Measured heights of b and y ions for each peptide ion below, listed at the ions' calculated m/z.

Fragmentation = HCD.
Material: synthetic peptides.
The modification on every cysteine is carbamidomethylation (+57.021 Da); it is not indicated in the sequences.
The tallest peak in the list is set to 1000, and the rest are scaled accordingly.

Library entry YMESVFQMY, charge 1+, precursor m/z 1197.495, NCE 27
182.0812,360 "y1"
295.1111,674 "b2"
313.1216,596 "y2"
424.1537,1000 "b3"
441.1802,348 "y3"
511.1857,618 "b4"
588.2487,461 "y4"
610.2542,843 "b5"
757.3225,360 "b6"
774.3491,214 "y6"
885.3811,540 "b7"
903.3917,67 "y7"
1016.4216,371 "b8"

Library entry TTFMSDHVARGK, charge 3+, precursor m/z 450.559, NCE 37
147.1128,340 "y1"
203.1026,210 "b2"
204.1343,70 "y2"
334.2036,650 "y6²⁺"
360.2354,90 "y3"
391.7170,190 "y7²⁺"
431.2725,870 "y4"
435.2330,510 "y8²⁺"
500.7533,460 "y9²⁺"
530.3409,840 "y5"
574.2875,310 "y10²⁺"
667.3998,1000 "y6"
782.4268,280 "y7"
869.4588,870 "y8"
1000.4993,290 "y9"

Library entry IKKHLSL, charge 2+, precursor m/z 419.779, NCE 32
110.0706,120 "Imm-H"
132.1019,260 "y1"
219.1339,500 "y2"
242.1863,100 "b2"
254.1737,10 "b4²⁺"
310.7158,70 "b5²⁺"
332.2180,40 "y3"
354.2318,200 "b6²⁺"
363.2371,490 "y6²⁺"
370.2813,90 "b3"
469.2769,480 "y4"
507.3402,370 "b4"
597.3719,730 "y5"
620.4243,120 "b5"
707.4563,140 "b6"
725.4669,1000 "y6"

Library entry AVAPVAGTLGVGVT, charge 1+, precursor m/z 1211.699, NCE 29
171.1128,40 "b2"
242.1499,120 "b3"
276.1554,30 "y3"
339.2027,370 "b4"
375.2238,60 "y4"
432.2453,120 "y5"
438.2711,430 "b5"
509.3082,690 "b6"
545.3293,220 "y6"
566.3297,670 "b7"
646.3770,110 "y7"
667.3774,920 "b8"
703.3985,190 "y8"
774.4356,270 "y9"
780.4614,570 "b9"
837.4828,1000 "b10"
873.5040,30 "y10"
936.5513,800 "b11"
970.5568,830 "y11"
993.5728,460 "b12"
1041.5939,230 "y12"
1092.6411,340 "b13"

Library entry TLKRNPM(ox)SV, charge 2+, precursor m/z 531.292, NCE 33
118.0863,37 "y1"
205.1183,296 "y2"
215.1390,333 "b2"
352.1537,37 "y3"
355.7190,37 "b6²⁺"
424.2263,556 "y7²⁺"
429.2367,222 "b7²⁺"
449.2065,296 "y4"
472.7527,222 "b8²⁺"
480.7684,296 "y8²⁺"
613.3780,519 "b5"
710.4308,74 "b6"
719.3505,407 "y6"
847.4454,1000 "y7"
857.4662,148 "b7"

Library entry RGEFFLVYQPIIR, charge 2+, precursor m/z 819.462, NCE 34
175.1190,140 "y1"
214.1299,50 "b2"
288.2030,150 "y2"
343.1725,270 "b3"
375.7003,50 "b6²⁺"
425.2345,150 "b7²⁺"
490.2408,70 "b4"
498.3398,290 "y4"
619.3218,70 "b10²⁺"
626.3984,90 "y5"
637.3093,160 "b5"
750.3933,340 "b6"
789.4617,360 "y6"
849.4617,800 "b7"
888.5302,320 "y7"
1001.6143,270 "y8"
1012.5251,410 "b8"
1140.5836,1000 "b9"
1148.6826,280 "y9"
1295.7511,340 "y10"
1350.7205,110 "b11"
1424.7937,110 "y11"
1481.8151,310 "y12"

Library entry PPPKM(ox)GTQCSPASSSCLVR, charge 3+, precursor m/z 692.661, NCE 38
175.1190,150 "y1"
195.1128,70 "b2"
274.1874,40 "y2"
387.2714,40 "y3"
420.2605,30 "b4"
488.7477,100 "y9²⁺"
507.2308,20 "b9²⁺"
547.3021,50 "y4"
634.3341,120 "y5"
721.3661,210 "y6"
808.3982,550 "y7"
853.4236,30 "b8"
879.4353,410 "y8"
941.4344,30 "y17²⁺"
976.4880,1000 "y9"
989.9608,20 "y18²⁺"
1063.5200,180 "y10"
1223.5507,90 "y11"

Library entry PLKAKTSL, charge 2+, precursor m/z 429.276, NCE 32
132.1019,100 "y1"
211.1441,250 "b2"
219.1339,160 "y2"
269.6892,20 "b5²⁺"
320.1816,40 "y3"
320.2130,40 "b6²⁺"
324.2080,80 "y6²⁺"
339.2391,50 "b3"
363.7291,90 "b7²⁺"
380.7500,110 "y7²⁺"
410.2762,70 "b4"
448.2766,200 "y4"
519.3137,370 "y5"
538.3712,50 "b5"
639.4188,20 "b6"
647.4086,1000 "y6"
726.4509,30 "b7"
760.4927,430 "y7"

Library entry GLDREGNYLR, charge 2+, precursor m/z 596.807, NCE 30
171.1128,120 "b2"
175.1190,630 "y1"
286.1397,20 "b3"
288.2030,40 "y2"
442.2408,90 "b4"
451.2664,20 "y3"
453.2092,20 "b8²⁺"
454.2408,1000 "y7²⁺"
511.7543,80 "y8²⁺"
565.3093,30 "y4"
571.2834,90 "b5"
622.3307,250 "y5"
742.3478,170 "b7"
751.3734,280 "y6"
905.4112,330 "b8"
1018.4952,390 "b9"

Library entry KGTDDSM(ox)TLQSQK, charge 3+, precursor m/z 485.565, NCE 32
147.1128,410 "y1"
186.1237,50 "b2"
275.1714,150 "y2"
302.1767,80 "y5²⁺"
362.2034,750 "y3"
376.1500,40 "b7²⁺"
402.1983,180 "b4"
426.6738,110 "b8²⁺"
490.2620,1000 "y4"
517.2253,450 "b5"
603.3461,710 "y5"
604.2573,500 "b6"
704.3937,720 "y6"
751.2927,260 "b7"
852.3404,390 "b8"
965.4244,70 "b9"

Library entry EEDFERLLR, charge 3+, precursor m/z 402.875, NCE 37
175.1190,650 "y1"
279.1977,390 "y4²⁺"
288.2030,230 "y2"
343.7190,390 "y5²⁺"
401.2871,350 "y3"
417.2532,1000 "y6²⁺"
474.7667,510 "y7²⁺"
539.2880,90 "y8²⁺"

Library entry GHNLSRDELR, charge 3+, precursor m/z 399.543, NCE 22
175.1190,30 "y1"
195.0876,380 "b2"
288.2030,100 "y2"
309.1306,30 "b3"
333.1775,10 "b6²⁺"
388.2065,510 "y6²⁺"
390.6910,20 "b7²⁺"
417.2456,20 "y3"
422.2146,10 "b4"
444.7485,150 "y7²⁺"
455.2123,70 "b8²⁺"
501.7700,1000 "y8²⁺"
532.2725,10 "y4"

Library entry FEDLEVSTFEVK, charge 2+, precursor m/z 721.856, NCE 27
147.1128,80 "y1"
246.1812,130 "y2"
277.1183,790 "b2"
375.2238,70 "y3"
392.1452,1000 "b3"
505.2293,190 "b4"
522.2922,100 "y4"
623.3399,160 "y5"
634.2719,230 "b5"
710.3719,820 "y6"
733.3403,100 "b6"
809.4404,880 "y7"
820.3723,20 "b7"
921.4200,30 "b8"
938.4829,930 "y8"
1051.5670,310 "y9"
1166.5940,1000 "y10"
1197.5310,10 "b10"
1295.6366,100 "y11"